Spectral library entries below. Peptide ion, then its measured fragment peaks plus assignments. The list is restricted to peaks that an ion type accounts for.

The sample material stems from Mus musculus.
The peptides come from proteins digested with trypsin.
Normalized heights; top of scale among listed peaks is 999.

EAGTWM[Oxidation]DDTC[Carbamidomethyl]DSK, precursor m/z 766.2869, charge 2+
102.055	102	a1
129.103	191	y1-H2O
130.086	92	y1-NH3
131.081	323	int. GT-CO
147.113	201	y1
159.077	132	int. GT
159.091	709	imm. W
173.092	284	a2
183.076	296	b2-H2O
201.087	117	b2
216.133	76	y2-H2O
234.144	665	y2
258.112	83	b3
341.145	460	b4-H2O
349.174	180	y3
359.157	82	b4
449.146	66	int. WM[Oxidation]D
509.208	594	y4
527.227	218	b5-H2O
555.212	61	y9-CH4SO²⁺
578.708	149	y9-NH3²⁺
587.217	213	y9²⁺
610.251	486	y5
657.240	254	y11-H2O²⁺
692.770	57	y12-H2O²⁺
725.278	394	y6
822.302	123	y7-H2O
840.304	999	y7
923.339	615	y8-CH4SO
969.342	105	y8-H2O
987.338	934	y8
1109.417	401	y9-CH4SO
1173.417	466	y9
1267.492	85	y11-CH4SO
1331.486	124	y11
Reliability: 99%

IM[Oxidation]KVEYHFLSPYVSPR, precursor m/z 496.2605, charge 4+
110.072	341	imm. H
120.081	980	imm. F
136.076	999	imm. Y
175.119	341	y1
197.128	90	b2-CH4SO
255.144	117	y2-NH3
261.126	145	b2
272.172	274	y2
302.165	88	y5-H2O²⁺
342.176	63	y3-NH3
359.203	793	y3
440.262	62	y4-H2O
458.272	830	y4
589.312	66	b9²⁺
621.337	298	y5
623.816	239	b10-H2O²⁺
632.823	256	b10²⁺
Reliability: 99%